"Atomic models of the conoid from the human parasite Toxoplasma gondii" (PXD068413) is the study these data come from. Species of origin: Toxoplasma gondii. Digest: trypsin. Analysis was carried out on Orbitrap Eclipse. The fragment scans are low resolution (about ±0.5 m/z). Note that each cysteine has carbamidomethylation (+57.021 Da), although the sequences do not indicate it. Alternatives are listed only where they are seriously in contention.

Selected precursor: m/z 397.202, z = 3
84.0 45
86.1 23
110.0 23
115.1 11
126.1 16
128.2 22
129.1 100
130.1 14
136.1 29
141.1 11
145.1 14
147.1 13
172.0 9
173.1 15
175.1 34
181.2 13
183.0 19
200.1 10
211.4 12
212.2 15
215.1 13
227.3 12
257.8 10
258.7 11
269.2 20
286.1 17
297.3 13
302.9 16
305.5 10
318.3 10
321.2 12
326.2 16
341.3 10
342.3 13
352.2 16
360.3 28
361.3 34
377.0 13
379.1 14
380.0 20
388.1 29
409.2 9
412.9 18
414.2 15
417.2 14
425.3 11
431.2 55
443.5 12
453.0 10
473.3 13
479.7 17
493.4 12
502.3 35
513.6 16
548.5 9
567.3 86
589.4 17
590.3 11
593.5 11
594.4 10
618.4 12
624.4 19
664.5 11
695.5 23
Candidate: VTAGGGASSAAGQR
ID confidence: 0.99
Elemental formula: C46H80N18O19
Calculated mass: 1188.5847 Da
Source protein: Protein transport protein Sec61 subunit beta (TGME49_211040, A0A125YP59)
Protein positions: 29-42
Taxon: Toxoplasma gondii
Observed mass: 1188.584 Da
Residues whose order the peaks leave open: V1-A7, G12-Q13
Peak labels: y4 = 431.2, y5 = 502.3, y1 = 175.1, y3 = 360.3, y6 = 589.4, a2 = 173.1, b7++ = 257.8